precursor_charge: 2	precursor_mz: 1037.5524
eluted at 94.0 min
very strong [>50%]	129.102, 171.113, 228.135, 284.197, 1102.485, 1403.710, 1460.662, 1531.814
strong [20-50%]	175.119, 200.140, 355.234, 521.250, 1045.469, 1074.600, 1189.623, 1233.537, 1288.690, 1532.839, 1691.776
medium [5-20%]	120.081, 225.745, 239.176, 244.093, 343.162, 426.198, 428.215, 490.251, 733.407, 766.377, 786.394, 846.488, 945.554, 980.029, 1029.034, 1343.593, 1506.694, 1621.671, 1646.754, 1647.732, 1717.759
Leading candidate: DAGVSLKDVDEVLLVGGMTR
Certainty: strong
Mods: none
Elemental formula: C88H152N24O31S
Share of listed intensity explained: 42%
Backbone bonds with an ion: 13 of 19
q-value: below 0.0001
Precursor neutral mass: 2073.090 Da
Order taken from the database: A2-G3, S5-L6, L14-V15, G16-T19
Interpreted peaks: [(175.12, "y1"), (521.25, "y5"), (733.41, "y7"), (846.49, "y8"), (945.55, "y9"), (1074.60, "y10"), (1189.62, "y11"), (1288.69, "y12"), (1403.71, "y13"), (1531.81, "y14"), (980.03, "y19 2+"), (244.09, "b3"), (343.16, "b4"), (786.39, "b8"), (1029.03, "parent-NH3 2+"), (228.14, "internal AGV")]

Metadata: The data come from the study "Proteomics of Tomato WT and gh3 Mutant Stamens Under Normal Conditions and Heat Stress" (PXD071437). This one is from Solanum lycopersicum. The sample: strain: Micro-Tom; material: stamens from 10 mm floral buds. Digestion protease: trypsin. These spectra were measured on Q Exactive.